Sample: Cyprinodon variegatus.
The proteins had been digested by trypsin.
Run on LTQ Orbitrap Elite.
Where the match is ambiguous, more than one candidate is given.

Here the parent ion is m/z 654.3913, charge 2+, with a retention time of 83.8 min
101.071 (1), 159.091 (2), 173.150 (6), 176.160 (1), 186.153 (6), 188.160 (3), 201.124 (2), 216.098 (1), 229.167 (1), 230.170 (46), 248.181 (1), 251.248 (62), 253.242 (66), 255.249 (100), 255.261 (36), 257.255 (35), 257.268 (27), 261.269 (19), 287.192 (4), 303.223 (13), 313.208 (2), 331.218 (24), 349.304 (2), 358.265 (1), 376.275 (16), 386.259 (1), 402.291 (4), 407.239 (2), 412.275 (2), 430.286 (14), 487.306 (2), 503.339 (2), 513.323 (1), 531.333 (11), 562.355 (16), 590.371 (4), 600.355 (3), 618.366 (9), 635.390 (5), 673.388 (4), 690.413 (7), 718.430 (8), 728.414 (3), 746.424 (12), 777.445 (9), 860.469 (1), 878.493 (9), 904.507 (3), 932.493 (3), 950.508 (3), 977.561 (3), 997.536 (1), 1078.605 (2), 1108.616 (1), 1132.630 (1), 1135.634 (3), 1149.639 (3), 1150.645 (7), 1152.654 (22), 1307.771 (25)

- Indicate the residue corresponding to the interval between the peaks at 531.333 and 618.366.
  A residue mass of 87.032, that of serine (S), matches the observed gap of 87.033.

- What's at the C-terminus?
  Lysine (K).

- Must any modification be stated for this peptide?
  Yes, modified as follows: a TMT 6/10/11-plex tag on the N-terminus and a TMT 6/10/11-plex tag on K7.

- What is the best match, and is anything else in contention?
  (tmt)-TVTSQWK(tmt)
P(correct): 0.99

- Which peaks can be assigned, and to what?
  immonium Q: 101.071
immonium W: 159.091
whole tag: 230.170
a1: 303.223
b1: 331.218
y1-H2O: 358.265
y1: 376.275
a2: 402.291
b2-H2O: 412.275
b2: 430.286
a3: 503.339
b3-H2O: 513.323
b3: 531.333
y2: 562.355
a4: 590.371
b4-H2O: 600.355
b4: 618.366
y3-NH3: 673.388
y3: 690.413
a5: 718.430
b5-H2O: 728.414
b5: 746.424
y4: 777.445
y5: 878.493
y6: 977.561
p: 1307.771

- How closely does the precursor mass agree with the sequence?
  We calculate m/z 654.3898, so the error is +2.3 ppm.

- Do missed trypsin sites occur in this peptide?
  Missed sites: 0.

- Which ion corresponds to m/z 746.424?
  The peak at m/z 746.424 is the ion b5, which here means the first 5 residues (TVTSQ), charge 1+.